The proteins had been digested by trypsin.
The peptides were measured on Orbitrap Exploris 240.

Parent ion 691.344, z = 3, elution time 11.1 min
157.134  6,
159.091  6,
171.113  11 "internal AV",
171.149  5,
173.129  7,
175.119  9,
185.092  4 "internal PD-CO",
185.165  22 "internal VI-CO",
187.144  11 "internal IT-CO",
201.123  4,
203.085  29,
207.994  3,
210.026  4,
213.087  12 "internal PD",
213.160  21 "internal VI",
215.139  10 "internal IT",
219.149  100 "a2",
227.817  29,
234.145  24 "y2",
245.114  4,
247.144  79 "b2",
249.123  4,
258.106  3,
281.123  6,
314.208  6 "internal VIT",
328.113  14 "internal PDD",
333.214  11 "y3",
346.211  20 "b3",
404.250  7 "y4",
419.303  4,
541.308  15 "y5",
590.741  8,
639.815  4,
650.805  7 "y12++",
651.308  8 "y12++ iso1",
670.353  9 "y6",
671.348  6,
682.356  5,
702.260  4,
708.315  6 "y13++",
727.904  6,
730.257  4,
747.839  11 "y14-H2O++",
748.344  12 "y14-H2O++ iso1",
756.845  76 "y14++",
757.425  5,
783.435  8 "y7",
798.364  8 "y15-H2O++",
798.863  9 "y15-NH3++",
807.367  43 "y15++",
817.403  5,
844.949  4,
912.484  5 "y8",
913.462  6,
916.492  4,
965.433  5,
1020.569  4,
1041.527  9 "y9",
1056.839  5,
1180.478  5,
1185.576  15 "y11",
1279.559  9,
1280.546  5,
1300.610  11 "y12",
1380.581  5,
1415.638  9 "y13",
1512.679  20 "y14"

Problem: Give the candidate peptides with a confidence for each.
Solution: FVVITPDDGSEEIEHAVSK (secure, 99%)